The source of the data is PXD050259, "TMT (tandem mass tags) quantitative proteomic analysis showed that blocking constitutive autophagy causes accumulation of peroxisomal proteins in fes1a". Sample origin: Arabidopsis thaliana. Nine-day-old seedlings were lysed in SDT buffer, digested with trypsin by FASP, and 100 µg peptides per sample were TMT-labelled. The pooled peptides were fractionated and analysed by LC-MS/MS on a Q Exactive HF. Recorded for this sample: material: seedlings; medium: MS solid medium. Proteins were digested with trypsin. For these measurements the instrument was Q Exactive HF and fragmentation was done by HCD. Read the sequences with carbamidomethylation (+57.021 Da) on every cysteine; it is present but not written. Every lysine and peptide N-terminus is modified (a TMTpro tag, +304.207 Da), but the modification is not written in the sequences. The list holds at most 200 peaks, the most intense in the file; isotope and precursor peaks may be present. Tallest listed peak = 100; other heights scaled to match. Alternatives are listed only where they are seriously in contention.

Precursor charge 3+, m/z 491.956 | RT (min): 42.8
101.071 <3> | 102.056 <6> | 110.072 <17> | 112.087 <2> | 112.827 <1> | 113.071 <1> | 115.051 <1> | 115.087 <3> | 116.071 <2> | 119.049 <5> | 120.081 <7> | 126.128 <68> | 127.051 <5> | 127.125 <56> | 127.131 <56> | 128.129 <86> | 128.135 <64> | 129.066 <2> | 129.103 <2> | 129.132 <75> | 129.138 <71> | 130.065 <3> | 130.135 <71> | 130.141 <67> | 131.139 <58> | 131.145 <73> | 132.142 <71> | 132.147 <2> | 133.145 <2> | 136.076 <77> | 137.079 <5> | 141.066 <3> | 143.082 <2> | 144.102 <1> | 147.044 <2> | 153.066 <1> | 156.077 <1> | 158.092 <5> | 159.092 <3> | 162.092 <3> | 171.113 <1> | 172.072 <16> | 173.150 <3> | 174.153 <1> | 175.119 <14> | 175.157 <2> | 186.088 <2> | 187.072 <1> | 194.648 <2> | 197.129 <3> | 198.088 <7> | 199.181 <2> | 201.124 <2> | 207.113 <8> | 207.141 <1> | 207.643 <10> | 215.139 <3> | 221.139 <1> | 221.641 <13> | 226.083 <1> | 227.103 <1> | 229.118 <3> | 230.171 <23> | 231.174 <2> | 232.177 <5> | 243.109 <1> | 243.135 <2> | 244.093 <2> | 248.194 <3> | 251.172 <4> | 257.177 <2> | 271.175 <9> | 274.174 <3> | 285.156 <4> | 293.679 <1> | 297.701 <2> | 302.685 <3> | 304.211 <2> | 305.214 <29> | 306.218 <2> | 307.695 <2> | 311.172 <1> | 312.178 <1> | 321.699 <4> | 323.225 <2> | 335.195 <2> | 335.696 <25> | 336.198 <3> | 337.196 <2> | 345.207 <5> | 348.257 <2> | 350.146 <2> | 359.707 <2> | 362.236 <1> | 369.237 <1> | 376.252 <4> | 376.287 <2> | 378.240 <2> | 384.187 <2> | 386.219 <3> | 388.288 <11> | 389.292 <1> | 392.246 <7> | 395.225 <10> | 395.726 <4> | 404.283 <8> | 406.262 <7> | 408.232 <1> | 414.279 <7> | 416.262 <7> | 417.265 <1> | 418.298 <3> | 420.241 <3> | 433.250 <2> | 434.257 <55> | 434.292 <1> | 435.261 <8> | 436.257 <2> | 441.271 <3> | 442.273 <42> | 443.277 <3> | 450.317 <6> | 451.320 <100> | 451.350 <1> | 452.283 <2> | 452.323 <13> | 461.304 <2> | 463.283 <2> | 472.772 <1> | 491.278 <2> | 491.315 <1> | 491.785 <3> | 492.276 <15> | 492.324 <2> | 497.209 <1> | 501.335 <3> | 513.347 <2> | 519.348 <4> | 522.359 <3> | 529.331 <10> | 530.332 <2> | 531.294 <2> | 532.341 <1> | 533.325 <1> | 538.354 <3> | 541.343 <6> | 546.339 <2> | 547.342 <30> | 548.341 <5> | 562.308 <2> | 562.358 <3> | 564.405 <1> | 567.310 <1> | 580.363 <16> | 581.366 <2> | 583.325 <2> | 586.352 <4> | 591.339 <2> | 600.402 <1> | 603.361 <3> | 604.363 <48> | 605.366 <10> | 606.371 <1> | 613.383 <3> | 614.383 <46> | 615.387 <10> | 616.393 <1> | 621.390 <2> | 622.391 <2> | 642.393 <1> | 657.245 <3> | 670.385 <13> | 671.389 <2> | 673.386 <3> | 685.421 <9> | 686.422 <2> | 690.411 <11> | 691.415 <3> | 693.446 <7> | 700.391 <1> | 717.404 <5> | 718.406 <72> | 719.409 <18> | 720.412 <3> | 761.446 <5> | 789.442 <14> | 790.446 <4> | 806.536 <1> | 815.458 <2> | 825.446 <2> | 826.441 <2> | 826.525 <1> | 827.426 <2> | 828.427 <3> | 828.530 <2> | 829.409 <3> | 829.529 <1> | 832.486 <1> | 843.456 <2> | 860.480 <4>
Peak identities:
451.320: y1 +K
614.383: y2 +Y
307.695: y2 2+
685.421: y3 +A
434.257: b1 +E
547.342: b2 +L
604.363: b3 +G
718.406: b4 +N
789.442: b5 +A
860.480: b6 +A
434.292: y1-NH3
529.331: b2-H2O
586.352: b3-H2O
700.391: b4-H2O
843.456: b6-NH3
406.262: a1
519.348: a2
690.411: a4
761.446: a5
832.486: a6
115.087: internal-AA-CO
143.082: internal-AA
158.092: internal-NA-CO
171.113: internal-LG
172.072: internal-GN
186.088: internal-NA
243.109: internal-GNA
285.156: internal-LGN
102.056: immonium E
136.076: immonium Y
305.214: intact tag
126.128: tag reporter
127.125: tag reporter
127.131: tag reporter
128.129: tag reporter
128.135: tag reporter
129.132: tag reporter
129.138: tag reporter
130.135: tag reporter
130.141: tag reporter
131.139: tag reporter
131.145: tag reporter
132.142: tag reporter
132.147: tag reporter
133.145: tag reporter
137.079: immonium Y isotope
306.218: intact tag isotope
435.261: b1 isotope
452.323: y1 isotope
530.332: b2-H2O isotope
548.341: b2 isotope
605.366: b3 isotope
606.371: b3 2nd isotope
615.387: y2 isotope
616.393: y2 2nd isotope
686.422: y3 isotope
691.415: a4 isotope
719.409: b4 isotope
720.412: b4 2nd isotope
790.446: b5 isotope
Matches: {"ELGNAAYK": 0.99}
PTMs: only the fixed ones
Theoretical neutral mass: 1472.8484 Da
Cleavages seen: 7 of 7
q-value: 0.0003
Observed mass: 1472.846 Da
Order not fixed by the main ion series: none